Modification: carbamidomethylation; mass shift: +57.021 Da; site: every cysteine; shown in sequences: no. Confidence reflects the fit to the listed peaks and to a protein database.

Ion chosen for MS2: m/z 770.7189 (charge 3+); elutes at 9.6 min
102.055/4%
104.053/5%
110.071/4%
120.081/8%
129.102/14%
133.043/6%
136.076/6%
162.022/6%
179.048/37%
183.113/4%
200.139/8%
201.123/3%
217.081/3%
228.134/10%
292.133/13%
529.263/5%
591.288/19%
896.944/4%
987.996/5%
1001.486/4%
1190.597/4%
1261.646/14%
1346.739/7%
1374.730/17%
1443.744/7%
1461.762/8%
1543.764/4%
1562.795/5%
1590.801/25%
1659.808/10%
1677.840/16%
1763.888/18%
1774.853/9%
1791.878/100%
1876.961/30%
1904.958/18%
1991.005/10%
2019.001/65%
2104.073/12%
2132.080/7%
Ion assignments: 179.05 = y1 +C; 292.13 = y2 +L; 591.29 = b5; 1261.65 = b11; 1374.73 = b12 +I; 1461.76 = b13 +S; 1590.80 = b14 +E; 1677.84 = b15 +S; 1791.88 = b16 +N; 1904.96 = b17 +I; 2019.00 = b18 +N; 2132.08 = b19 +L; 1443.74 = b13-H2O; 1774.85 = b16-NH3; 1001.49 = b18-NH3(2+); 1346.74 = a12; 1763.89 = a16; 1876.96 = a17; 1991.01 = a18; 183.11 = int. IS-H2O; 200.14 = int. NI-CO; 201.12 = int. IS; 217.08 = int. SE; 228.13 = int. NI; 102.06 = immonium E; 104.05 = immonium M; 120.08 = immonium F; 133.04 = immonium C(cam)
Match: TRAFDQIRMAAISESNINLC
Est. probability: 99%
PTMs: only the fixed ones
Calculated mass: 2309.1256 Da
Explained intensity: 86%
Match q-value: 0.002
Source protein: Transketolase (Tkt, P40142)
Position in protein: 394-413
Order taken from the database: T1-D5, Q6-A11

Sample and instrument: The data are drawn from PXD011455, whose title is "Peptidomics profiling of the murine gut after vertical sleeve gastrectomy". Biological source: Mus musculus. Experimental condition: extract: 80% acetonitrile supernatant, HLB solid phase extraction, reduced and alkylated peptides. No protease was used to prepare these peptides. Instrument = Q Exactive.